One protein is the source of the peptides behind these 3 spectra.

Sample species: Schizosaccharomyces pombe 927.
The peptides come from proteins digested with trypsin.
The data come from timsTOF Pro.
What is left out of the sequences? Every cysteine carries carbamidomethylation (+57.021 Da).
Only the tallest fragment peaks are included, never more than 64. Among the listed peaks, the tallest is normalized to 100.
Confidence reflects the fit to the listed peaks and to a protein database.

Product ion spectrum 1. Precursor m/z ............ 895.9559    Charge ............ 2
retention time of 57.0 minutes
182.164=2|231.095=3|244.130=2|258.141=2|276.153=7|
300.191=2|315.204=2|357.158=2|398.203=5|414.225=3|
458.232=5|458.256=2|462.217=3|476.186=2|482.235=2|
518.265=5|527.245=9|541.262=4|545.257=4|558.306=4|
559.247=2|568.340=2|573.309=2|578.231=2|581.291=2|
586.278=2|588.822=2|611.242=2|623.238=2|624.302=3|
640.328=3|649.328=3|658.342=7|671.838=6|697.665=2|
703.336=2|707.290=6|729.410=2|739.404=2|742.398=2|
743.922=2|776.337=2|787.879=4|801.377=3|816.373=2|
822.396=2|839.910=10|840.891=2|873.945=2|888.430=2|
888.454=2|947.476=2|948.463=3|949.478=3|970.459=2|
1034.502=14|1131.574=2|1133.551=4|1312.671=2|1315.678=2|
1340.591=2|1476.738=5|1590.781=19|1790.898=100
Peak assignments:
276.153  y2 +EK
462.217  y4 +AD
947.476  y8
1034.502  y9 +S
1133.551  y10 +V
1476.738  y13 +TEL
1590.781  y14 +N
545.257  b5
658.342  b6 +L
258.141  y2-H2O
559.247  y5-H2O
816.373  y7-H2O
398.203  b4-H2O
527.245  b5-H2O
640.328  b6-H2O
739.404  b7-H2O
1312.671  b12-NH3
1790.898  parent
300.191  int. LVS
458.256  int. SLKE
Peptide: TVNTELVSLKEDADEK (prob. 0.99)

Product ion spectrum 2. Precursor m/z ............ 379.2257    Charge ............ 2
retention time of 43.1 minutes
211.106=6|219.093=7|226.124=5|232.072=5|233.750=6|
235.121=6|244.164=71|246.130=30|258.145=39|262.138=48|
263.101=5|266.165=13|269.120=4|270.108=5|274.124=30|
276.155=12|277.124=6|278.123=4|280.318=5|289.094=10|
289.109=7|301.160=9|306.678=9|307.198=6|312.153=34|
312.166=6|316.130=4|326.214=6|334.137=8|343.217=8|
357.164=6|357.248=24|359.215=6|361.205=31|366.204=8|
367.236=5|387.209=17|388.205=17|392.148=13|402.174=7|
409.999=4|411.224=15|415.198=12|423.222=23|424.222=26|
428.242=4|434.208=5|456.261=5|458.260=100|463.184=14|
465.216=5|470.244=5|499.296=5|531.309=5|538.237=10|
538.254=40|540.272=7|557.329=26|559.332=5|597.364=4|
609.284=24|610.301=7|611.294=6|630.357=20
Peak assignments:
262.138  y2 +DK
361.205  y3 +V
458.260  y4 +P
557.329  y5 +V
312.153  int. PVD
411.224  int. VPVD
Peptide: SLVPVDK (prob. 0.98)

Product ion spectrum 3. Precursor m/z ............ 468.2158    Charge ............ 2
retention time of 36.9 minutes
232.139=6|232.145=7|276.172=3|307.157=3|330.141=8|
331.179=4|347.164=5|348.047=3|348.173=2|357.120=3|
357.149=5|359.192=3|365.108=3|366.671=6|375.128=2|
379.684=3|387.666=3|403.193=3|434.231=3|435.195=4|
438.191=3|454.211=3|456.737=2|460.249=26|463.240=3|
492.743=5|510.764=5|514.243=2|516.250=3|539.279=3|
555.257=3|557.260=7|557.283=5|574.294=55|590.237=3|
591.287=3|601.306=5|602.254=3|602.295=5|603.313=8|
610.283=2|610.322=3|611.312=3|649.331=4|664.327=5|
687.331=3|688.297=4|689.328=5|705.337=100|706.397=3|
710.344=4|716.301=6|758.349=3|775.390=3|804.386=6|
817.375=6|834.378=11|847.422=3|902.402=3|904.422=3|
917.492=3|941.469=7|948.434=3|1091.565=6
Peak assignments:
232.139  y2 +GR
347.164  y3 +D
460.249  y4 +I
574.294  y5 +N
705.337  y6 +M
834.378  y7 +E
330.141  y3-NH3
557.260  y5-NH3
687.331  y6-H2O
688.297  y6-NH3
Peptide: TEMNIDGR (prob. 0.99)

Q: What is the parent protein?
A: Enoyl-[acyl-carrier-protein] reductase, mitochondrial (etr1, Q10488).

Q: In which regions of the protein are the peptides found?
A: TEMNIDGR (128-135), SLVPVDK (136-142), TVNTELVSLKEDADEK (335-350).

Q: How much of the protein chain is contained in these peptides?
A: They cover 8% of the protein, 31 of its 372 residues.